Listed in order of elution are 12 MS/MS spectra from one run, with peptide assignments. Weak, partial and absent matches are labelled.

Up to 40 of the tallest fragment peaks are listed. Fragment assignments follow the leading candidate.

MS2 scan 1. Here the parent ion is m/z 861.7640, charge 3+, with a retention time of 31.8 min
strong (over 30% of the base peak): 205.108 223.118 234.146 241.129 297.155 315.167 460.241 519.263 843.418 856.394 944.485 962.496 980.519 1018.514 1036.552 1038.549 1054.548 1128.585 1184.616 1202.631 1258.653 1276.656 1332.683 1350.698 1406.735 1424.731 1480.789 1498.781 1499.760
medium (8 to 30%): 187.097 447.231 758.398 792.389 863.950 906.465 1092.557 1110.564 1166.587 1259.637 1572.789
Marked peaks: 234.146 y2, 460.241 y4, 758.398 y7, 792.389 b7-64, 856.394 b7, 863.950 y16(2+), 1110.564 b20(2+)
Best hit: LM[Oxidation]ELHTDPKEESGKNVNALPESK with an M+1 precursor
Chance of being right: 55%
Neutral mass: 2582.270 Da (M+1 peak)

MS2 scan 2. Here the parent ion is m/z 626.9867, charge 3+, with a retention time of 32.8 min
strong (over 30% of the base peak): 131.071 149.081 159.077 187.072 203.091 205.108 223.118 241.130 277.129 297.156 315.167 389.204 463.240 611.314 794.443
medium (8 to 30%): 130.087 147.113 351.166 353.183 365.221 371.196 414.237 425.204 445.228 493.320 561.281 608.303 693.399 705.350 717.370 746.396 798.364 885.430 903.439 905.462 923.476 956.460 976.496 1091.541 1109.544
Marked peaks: 130.087 y1-17, 147.113 y1, 159.077 a2, 187.072 b2, 365.221 y3, 389.204 y7-17(2+), 493.320 y4, 693.399 y6, 794.443 y7, 885.430 b9, 905.462 y8-18, 923.476 y8, 956.460 b10, 976.496 y9-18, 1091.541 y10
Best hit: GETTTKAVD[Dehydrated]AETAEKAFK
Chance of being right: 20%
Next best: GET[Dehydrated]TTKAVDAETAEKAFK (20%); GETT[Dehydrated]TKAVDAETAEKAFK (20%); GETTT[Dehydrated]KAVDAETAEKAFK (20%)
Positional isomers that this scan does not fully resolve.
Neutral mass: 1877.938 Da

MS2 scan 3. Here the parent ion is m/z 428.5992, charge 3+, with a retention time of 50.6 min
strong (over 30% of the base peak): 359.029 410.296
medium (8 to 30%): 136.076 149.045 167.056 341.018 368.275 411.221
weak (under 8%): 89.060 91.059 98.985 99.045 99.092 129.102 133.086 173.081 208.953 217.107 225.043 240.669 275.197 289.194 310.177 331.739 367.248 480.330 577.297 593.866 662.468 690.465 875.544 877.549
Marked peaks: 129.102 y1-18, 136.076 Imm-Y, 240.669 b4(2+), 289.194 b5(2+), 310.177 y2, 367.248 b3, 480.330 b4, 577.297 y5-17, 593.866 y10(2+), 662.468 a6, 690.465 b6, 875.544 b8
Best hit: PLRIPLQGVYK
Chance of being right: 90%
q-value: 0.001
Protein's organism: Plasmodium falciparum
Neutral mass: 1282.776 Da

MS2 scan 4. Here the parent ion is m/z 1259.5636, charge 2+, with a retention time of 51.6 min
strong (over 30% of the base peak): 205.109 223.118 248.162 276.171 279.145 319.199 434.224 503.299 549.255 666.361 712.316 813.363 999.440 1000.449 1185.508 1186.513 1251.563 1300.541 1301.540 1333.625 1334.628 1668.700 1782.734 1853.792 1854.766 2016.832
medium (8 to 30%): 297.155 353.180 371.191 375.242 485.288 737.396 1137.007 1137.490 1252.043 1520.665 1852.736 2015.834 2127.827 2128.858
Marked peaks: 248.162 y2, 276.171 int FK, 319.199 y3, 375.242 b3, 434.224 y4, 485.288 b4-18, 503.299 b4, 549.255 y5, 666.361 b5, 712.316 y6, 737.396 b6, 813.363 y7, 999.440 y8, 1000.449 y8 13C, 1185.508 y10, 1186.513 b21(2+), 1300.541 y11, 1301.540 y11 13C, 1333.625 b12, 1334.628 b12 13C, 1852.736 y17, 2015.834 y18
Best hit: VFKQYAND[Dehydrated]NGVDGEWTYDDATK
Chance of being right: 80%
Neutral mass: 2517.113 Da

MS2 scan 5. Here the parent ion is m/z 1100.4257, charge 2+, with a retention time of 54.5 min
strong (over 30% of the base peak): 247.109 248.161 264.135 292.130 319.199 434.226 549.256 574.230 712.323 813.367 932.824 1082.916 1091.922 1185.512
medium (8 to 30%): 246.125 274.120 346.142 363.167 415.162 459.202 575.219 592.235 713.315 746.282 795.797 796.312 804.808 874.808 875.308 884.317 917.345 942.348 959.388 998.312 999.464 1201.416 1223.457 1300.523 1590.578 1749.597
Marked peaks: 248.161 y2, 264.135 a2, 274.120 b2-18, 292.130 b2, 319.199 y3, 346.142 b3-17, 363.167 b3, 415.162 int ANDN, 434.226 y4, 459.202 b4-18, 549.256 y5, 574.230 b5-18, 575.219 b5-17, 592.235 b5, 712.323 y6, 746.282 b7-17, 795.797 y14-18(2+), 796.312 y14-17(2+), 804.808 y14(2+), 813.367 y7, 998.312 b9-17, 1091.922 p-17(2+), 1185.512 y10, 1201.416 b11, 1749.597 b15-17
Best hit: QYANDNGVDGEWTYDDATK and a calcium ion in place of two protons (+37.947 Da), position not fixed by the fragments
Chance of being right: 90%
Protein's organism: Streptococcus sp.
Neutral mass: 2198.837 Da

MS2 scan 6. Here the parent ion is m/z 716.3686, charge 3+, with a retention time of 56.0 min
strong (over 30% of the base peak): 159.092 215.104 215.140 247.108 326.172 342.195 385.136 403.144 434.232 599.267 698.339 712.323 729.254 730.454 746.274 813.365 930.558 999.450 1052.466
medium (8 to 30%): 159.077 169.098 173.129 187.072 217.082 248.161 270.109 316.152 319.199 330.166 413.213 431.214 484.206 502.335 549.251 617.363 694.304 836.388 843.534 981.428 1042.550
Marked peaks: 502.335 y4, 599.267 b10-18(2+), 617.363 y5, 730.454 y6, 813.365 b14-18(2+), 836.388 b7, 843.534 y7, 930.558 y8, 1052.466 b9
Best hit: LNDHLENTDYSLLDKLNK with an M+2 precursor
Chance of being right: 90%
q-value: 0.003
Protein's organism: Plasmodium falciparum
Neutral mass: 2146.084 Da (M+2 peak)

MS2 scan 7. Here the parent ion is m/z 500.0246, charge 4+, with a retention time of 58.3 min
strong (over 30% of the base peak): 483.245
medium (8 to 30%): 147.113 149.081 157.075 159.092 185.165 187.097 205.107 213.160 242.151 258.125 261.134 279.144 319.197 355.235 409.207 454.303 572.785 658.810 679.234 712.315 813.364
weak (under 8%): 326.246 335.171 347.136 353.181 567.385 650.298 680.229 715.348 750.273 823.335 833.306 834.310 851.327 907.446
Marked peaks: 185.165 a2, 213.160 b2, 326.246 b3, 355.235 int LLQ, 454.303 b4, 567.385 b5, 572.785 y9(2+), 650.298 y11-17(2+), 658.810 y11(2+), 715.348 y12(2+), 907.446 y7-17
Best hit: VLLQILGDGYINDNHRR with an M+1 precursor
Chance of being right: 90%
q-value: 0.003
Protein's organism: Plasmodium falciparum
Neutral mass: 1996.069 Da (M+1 peak)

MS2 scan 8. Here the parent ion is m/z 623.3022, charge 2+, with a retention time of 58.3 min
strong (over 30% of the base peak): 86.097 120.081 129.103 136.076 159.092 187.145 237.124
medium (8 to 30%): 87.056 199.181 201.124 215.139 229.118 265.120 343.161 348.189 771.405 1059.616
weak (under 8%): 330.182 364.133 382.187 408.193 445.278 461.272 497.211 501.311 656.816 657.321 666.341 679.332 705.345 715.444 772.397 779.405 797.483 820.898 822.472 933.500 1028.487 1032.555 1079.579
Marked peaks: 86.097 Imm-L/I, 87.056 Imm-N, 120.081 Imm-F, 129.103 y1-18, 136.076 Imm-Y, 201.124 a2, 229.118 b2, 343.161 b3, 348.189 y3, 461.272 y4, 771.405 y6
Best hit: LDNMFYINSK with an M+1 precursor
Chance of being right: 65%
Neutral mass: 1244.590 Da (M+1 peak)

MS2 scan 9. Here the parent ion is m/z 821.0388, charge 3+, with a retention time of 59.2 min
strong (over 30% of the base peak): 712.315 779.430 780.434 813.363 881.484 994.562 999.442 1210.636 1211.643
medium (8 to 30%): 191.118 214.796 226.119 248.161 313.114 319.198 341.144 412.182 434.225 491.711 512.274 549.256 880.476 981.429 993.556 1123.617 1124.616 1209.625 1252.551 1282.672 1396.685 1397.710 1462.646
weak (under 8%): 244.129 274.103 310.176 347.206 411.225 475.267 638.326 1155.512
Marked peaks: 191.118 a2, 248.161 y2, 319.198 y3, 347.206 b3, 434.225 y4, 475.267 b4, 491.711 y8-17(2+), 549.256 y5, 638.326 b5, 712.315 y6, 813.363 y7, 981.429 y8-18, 999.442 y8, 1252.551 y11-18
Best hit: AFKQYAN[Ammonia-loss]DNGVDGVWTYDDATK
Chance of being right: 35%
Next best: AFKQYANDN[Ammonia-loss]GVDGVWTYDDATK (35%)
Positional isomers that this scan does not fully resolve.
Neutral mass: 2460.095 Da

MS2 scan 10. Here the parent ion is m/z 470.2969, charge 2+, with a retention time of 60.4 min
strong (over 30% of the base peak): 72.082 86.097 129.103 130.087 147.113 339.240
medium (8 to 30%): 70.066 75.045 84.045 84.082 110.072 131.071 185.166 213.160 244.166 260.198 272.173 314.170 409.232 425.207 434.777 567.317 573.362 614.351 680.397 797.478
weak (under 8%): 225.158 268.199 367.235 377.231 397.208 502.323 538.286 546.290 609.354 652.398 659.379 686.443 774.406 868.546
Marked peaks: 72.082 Imm-V, 84.045 Imm-E-18, 84.082 Imm-K-17, 86.097 Imm-L/I, 129.103 y1-18, 130.087 y1-17, 147.113 y1, 260.198 y2, 314.170 int LAE, 339.240 a4, 367.235 b4, 397.208 int T[Dehydrated]LAE, 434.777 y8(2+), 502.323 y4, 567.317 b6, 573.362 y5, 680.397 b7, 686.443 y6, 868.546 y8
Best hit: AVT[Dehydrated]LAEIIK
Chance of being right: 85%
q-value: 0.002
Protein's organism: Plasmodium falciparum
Neutral mass: 938.579 Da

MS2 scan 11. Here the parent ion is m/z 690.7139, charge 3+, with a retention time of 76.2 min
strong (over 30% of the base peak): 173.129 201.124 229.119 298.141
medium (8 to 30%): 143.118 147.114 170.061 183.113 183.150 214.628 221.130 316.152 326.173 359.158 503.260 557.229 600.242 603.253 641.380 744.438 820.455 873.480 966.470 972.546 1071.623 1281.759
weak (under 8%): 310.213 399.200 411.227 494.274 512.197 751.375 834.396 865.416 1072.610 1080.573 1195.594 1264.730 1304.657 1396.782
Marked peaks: 147.114 y1, 201.124 a2, 229.119 b2, 298.141 b3-18, 310.213 int PIV, 316.152 b3, 326.173 int DPI, 359.158 int GSVD, 411.227 b4-18, 503.260 y4, 641.380 y11(2+), 744.438 y6, 820.455 y15(2+), 873.480 y7, 972.546 y8, 1071.623 y9, 1264.730 y11-17, 1281.759 y11, 1396.782 y12
Best hit: DLSIGSVDPIVVELKNQNK with an M+2 precursor
Chance of being right: 99%
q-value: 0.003
Protein's organism: Plasmodium falciparum
Neutral mass: 2069.120 Da (M+2 peak)

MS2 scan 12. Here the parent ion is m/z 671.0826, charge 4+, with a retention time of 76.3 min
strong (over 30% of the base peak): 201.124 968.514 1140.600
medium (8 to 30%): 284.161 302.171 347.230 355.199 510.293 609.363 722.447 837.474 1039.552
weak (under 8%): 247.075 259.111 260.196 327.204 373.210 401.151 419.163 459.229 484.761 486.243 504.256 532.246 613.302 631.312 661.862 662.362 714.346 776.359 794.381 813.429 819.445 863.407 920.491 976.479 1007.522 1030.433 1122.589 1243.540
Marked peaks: 504.256 y9(2+), 794.381 y20(3+), 819.445 y7, 920.491 y8, 1007.522 y9
Best hit: AVEYFRGDDFVNFLSTNGEMLKK with an M+1 precursor
Chance of being right: 60%
Neutral mass: 2680.301 Da (M+1 peak)

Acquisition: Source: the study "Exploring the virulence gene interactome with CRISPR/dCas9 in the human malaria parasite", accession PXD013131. Material from Plasmodium falciparum 3D7 was analysed. Conditions of this sample: strain: 3D7. The digest was prepared with trypsin. Fragment spectra were generated by HCD and measured on Q Exactive HF-X.